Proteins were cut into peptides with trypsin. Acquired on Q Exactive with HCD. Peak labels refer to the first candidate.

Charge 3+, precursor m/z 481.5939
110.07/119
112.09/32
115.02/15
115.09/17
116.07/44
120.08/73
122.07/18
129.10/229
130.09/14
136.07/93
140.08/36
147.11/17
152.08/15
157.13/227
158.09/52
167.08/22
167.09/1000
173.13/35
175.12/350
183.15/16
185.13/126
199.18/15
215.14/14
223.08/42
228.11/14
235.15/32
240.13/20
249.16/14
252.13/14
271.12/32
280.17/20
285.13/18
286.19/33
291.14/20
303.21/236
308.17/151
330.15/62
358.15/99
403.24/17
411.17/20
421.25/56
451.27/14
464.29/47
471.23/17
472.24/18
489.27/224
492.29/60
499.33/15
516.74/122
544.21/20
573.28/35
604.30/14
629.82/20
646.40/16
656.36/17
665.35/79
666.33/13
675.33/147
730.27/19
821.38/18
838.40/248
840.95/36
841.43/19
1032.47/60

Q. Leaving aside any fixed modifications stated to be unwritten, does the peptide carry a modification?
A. Yes, record carbamidomethylation on H5.

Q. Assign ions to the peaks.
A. imm(H) 110.07 | imm(R-17) 112.09 | imm(Y) 136.07 | a2 157.13 | y1-17 158.09 | y1 175.12 | b2 185.13 | int LH(+57.02)-28 280.17 | y2-17 286.19 | y2 303.21 | int LH(+57.02) 308.17 | int H(+57.02)Y-28 330.15 | int H(+57.02)Y 358.15 | int LLH(+57.02) 421.25 | int LH(+57.02)Y 471.23 | y4-17 472.24 | y4 489.27 | int ALLH(+57.02) 492.29 | y8^2 516.74 | int H(+57.02)YAD 544.21 | y9^2 573.28 | y5 604.30 | y10^2 629.82 | y11^2 665.35 | y6 675.33 | y7-17 821.38 | y7 838.40 | y8 1032.47

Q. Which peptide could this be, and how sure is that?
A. IALLH(+57.02)YADGEKR
Confidence: probable, 90%

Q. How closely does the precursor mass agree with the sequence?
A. The calculated m/z is 481.5965, so the error is -5.5 ppm.

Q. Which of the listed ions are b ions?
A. b2.